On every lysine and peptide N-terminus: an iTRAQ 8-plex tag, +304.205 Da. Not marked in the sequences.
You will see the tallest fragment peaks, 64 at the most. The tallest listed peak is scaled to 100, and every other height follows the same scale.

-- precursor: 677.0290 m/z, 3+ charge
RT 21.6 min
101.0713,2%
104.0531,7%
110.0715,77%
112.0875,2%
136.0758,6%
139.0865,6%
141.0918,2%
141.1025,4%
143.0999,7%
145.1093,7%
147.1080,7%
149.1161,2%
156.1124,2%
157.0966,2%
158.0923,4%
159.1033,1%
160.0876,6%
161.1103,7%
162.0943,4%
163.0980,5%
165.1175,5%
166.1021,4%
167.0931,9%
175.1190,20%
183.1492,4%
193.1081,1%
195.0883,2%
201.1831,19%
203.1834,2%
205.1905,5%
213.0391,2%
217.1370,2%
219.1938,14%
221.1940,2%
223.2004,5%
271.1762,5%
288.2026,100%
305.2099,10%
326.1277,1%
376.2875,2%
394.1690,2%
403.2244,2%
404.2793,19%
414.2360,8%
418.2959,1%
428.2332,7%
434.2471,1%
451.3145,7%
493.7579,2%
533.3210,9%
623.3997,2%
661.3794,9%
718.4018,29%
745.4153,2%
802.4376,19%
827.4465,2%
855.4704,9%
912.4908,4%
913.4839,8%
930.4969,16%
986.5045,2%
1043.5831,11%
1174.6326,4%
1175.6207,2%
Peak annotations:
175.1190	y1
288.2026	y2
403.2244	y3
745.4153	y7
802.4376	y8
930.4969	y9
1043.5831	y10
1174.6326	y11
404.2793	b1
533.3210	b2
661.3794	b3
718.4018	b4
855.4704	b5
428.2332	b5^2
986.5045	b6
493.7579	b6^2
158.0923	y1-17
271.1762	y2-17
912.4908	y9-18
376.2875	a1
167.0931	internal GH-28
195.0883	internal GH
326.1277	internal GHM
101.0713	imm Q
104.0531	imm M
110.0715	imm H
112.0875	imm R-17
305.2099	cleaved tag
Best candidate: VEQGHMIQGGSVVDLR
Posterior probability: 99%
Modified residues: only the fixed ones; Chemical formula: C79[13C]7H145N26[15N]O27S; Monoisotopic mass: 2028.0729 Da; Mass error: -3.8 ppm; Bonds covered: 12 of 15; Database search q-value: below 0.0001; Measured neutral mass: 2028.065 Da

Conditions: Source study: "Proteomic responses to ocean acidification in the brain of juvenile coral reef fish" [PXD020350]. The sample is from Acanthochromis polyacanthus. Sample conditions: material: whole brain; time: juvenile, 5 weeks old; extract: protein, tryptic peptides, SCX fractionated; mixed channels: control and elevated CO2 (short-term, long-term, inter-generational) for sensitive and tolerant parental phenotypes. Proteolysis was carried out with trypsin. MS instrument: Q Exactive HF.